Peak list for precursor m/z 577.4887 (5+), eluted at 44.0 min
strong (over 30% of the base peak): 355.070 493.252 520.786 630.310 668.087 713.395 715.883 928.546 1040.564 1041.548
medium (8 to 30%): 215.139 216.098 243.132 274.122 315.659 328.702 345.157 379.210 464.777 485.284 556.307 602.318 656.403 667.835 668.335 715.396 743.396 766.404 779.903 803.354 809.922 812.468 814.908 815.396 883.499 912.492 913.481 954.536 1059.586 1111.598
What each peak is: 216.098 (b2); 315.659 (y5(2+)); 379.210 (y3); 493.252 (y4); 520.786 (y9(2+)); 556.307 (y10(2+)); 602.318 (y16(3+)); 630.310 (y5); 743.396 (y6); 1040.564 (y9); 1111.598 (y10)
Best candidate: NTSRQESFEAEKDHIAPSLLHNGFR, probability 0.90
Precursor error: +0.4 ppm
Share of listed intensity explained: 32%
Bond coverage: 8 of 24
Observed mass: 2882.407 Da
Stretches of unproven order: N1-T2, S3-E9, A10-I15, P17-L19, G23-R25

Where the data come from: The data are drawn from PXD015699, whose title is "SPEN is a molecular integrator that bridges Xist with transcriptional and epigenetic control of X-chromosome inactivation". Sample organism: Mus musculus. Experimental condition: material: nuclear extract; extract: GFP-trap immunoprecipitate. Protein digestion was performed with trypsin. The instrument in this experiment was Q Exactive HF-X; ions were fragmented by HCD.